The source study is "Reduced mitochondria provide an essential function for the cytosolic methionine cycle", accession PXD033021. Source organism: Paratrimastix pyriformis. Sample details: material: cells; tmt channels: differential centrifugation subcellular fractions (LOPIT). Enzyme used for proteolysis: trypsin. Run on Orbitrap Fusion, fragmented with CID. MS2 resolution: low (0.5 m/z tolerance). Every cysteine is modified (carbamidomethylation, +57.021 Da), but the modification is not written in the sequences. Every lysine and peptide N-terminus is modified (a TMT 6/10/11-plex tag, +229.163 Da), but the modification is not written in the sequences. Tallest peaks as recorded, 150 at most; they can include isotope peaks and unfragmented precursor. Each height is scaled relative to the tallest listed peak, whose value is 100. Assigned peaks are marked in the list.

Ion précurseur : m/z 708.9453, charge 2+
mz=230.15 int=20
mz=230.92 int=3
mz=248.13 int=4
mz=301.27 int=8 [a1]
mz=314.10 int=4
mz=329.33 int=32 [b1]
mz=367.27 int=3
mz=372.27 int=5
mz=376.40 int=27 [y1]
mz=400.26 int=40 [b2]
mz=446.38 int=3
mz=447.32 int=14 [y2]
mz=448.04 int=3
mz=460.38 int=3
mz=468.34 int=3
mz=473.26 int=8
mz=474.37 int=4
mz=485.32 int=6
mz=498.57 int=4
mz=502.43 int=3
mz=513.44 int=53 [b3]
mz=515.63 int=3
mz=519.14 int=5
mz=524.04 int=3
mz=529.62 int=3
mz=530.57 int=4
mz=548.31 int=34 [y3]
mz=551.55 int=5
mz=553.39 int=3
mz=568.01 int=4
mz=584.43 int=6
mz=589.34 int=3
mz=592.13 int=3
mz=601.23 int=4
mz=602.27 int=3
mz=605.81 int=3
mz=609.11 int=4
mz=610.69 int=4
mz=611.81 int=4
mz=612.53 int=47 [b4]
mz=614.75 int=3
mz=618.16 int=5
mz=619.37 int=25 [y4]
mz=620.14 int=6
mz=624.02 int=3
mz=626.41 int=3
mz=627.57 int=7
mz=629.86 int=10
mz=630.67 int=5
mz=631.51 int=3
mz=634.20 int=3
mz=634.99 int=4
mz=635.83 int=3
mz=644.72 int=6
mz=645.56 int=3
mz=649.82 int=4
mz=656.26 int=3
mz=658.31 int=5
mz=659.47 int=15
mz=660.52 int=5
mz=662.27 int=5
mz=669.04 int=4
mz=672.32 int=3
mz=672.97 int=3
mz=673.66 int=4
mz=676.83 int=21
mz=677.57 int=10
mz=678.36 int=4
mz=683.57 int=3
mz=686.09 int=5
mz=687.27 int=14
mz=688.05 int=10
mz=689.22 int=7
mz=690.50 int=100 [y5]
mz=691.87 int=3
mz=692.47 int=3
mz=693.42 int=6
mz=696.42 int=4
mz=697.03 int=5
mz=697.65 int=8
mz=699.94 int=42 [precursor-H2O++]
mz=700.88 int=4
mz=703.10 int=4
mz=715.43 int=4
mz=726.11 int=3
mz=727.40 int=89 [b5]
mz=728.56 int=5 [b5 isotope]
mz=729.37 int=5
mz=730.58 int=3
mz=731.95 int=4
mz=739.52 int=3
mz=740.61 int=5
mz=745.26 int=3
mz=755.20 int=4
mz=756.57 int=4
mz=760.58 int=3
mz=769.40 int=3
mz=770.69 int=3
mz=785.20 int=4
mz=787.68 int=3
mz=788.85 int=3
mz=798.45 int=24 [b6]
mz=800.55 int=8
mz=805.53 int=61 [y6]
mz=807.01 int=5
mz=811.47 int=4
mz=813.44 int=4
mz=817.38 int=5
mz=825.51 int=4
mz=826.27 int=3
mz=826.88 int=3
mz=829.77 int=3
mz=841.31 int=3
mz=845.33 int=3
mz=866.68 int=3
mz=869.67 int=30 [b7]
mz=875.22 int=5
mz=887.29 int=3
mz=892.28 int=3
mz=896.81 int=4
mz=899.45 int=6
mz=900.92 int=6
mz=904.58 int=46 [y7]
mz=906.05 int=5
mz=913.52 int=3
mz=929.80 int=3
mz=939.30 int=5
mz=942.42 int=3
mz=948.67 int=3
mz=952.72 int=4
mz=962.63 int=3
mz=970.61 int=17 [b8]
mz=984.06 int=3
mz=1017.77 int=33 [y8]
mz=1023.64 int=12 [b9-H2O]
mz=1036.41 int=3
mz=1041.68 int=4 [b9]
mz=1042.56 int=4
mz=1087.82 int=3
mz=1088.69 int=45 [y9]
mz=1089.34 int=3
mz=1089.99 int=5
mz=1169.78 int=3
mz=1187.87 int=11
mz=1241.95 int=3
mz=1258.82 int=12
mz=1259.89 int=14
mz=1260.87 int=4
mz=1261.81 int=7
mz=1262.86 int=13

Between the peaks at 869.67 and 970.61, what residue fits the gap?
Here the gap is 100.94, a match for threonine (T) with its residue mass of 101.05.

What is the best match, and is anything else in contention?
VALVDAATAK (high, 99%)

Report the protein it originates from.
Cathepsin B (PAPYR_1117, A0ABQ8UV94), residues 336 to 345.

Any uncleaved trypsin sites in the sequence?
None present.

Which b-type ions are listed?
b1, b2, b3, b4, b5, b6, b7, b8 and b9.